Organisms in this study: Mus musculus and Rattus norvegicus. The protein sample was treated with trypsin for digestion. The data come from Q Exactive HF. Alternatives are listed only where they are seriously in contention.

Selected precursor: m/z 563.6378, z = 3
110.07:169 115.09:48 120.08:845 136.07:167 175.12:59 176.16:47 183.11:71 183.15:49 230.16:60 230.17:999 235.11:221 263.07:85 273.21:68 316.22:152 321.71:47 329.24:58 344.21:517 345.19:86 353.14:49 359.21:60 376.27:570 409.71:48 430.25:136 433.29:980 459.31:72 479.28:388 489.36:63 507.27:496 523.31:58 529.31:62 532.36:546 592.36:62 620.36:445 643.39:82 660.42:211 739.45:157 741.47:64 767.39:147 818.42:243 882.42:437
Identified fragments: imm. F at 120.08, imm. Y at 136.07, whole tag at 230.17, internal M(ox)D at 263.07, a1 at 316.22, b1 at 344.21, y1 at 376.27, y2 at 433.29, a2 at 479.28, b2 at 507.27, y3 at 532.36, a3 at 592.36, b3 at 620.36, y4-NH3 at 643.39, y4 at 660.42, b4 at 767.39, b5-CH4SO at 818.42, b5 at 882.42
Peptide call: (tmt)-NYIM(ox)DFQVGK(tmt), probability 99%
Modified residues: a TMT 6/10/11-plex tag on the N-terminus, oxidation on M4 and a TMT 6/10/11-plex tag on K10; Chemical formula: C71[13C]8H123N15[15N]2O21S; Monoisotopic mass: 1687.9009 Da; Precursor mass error: -5.5 ppm; Explained intensity: 81%; Bonds covered: 9 of 9; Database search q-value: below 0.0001; Precursor neutral mass: 1687.892 Da